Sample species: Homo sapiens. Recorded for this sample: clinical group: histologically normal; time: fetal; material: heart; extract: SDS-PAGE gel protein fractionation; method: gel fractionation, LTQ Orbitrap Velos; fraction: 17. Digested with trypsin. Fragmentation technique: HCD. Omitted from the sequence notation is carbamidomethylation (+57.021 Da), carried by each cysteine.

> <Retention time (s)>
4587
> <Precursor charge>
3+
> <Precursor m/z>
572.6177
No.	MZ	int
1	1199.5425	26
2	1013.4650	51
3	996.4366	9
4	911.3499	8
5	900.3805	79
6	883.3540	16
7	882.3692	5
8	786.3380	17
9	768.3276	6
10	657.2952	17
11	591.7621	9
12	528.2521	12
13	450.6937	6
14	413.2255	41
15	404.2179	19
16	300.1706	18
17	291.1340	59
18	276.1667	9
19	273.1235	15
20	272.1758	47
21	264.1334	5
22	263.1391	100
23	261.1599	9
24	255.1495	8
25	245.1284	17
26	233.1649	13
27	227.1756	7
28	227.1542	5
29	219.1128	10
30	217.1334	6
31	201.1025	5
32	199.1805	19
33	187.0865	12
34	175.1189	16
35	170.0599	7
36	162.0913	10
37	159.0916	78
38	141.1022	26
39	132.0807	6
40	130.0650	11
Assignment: [Acetyl]-TFLIWINEEDHTR
Estimated confidence: confident, 99%
Modified residues: acetylation on the N-terminus | Chemical formula: C78H114N20O24 | Matched intensity: 84% | Taxon: Homo sapiens | Observed mass: 1714.831 Da | Residues the ladder does not order: T1-F2
Explained peaks:
159.09,immonium W
175.12,y(1)
199.18,internal LI-CO
227.18,internal LI
233.16,internal FL-CO
261.16,internal FL
263.14,a(2)
272.18,internal IW-CO
273.12,b(2)-H2O
276.17,y(2)
291.13,b(2)
300.17,internal IW
404.22,b(3)
413.23,y(3)
450.69,y(7)(2+)
528.25,y(4)
591.76,y(9)-NH3(2+)
657.30,y(5)
768.33,y(6)-H2O
786.34,y(6)
882.37,y(7)-H2O
883.35,y(7)-NH3
900.38,y(7)
996.44,y(8)-NH3
1013.47,y(8)
1199.54,y(9)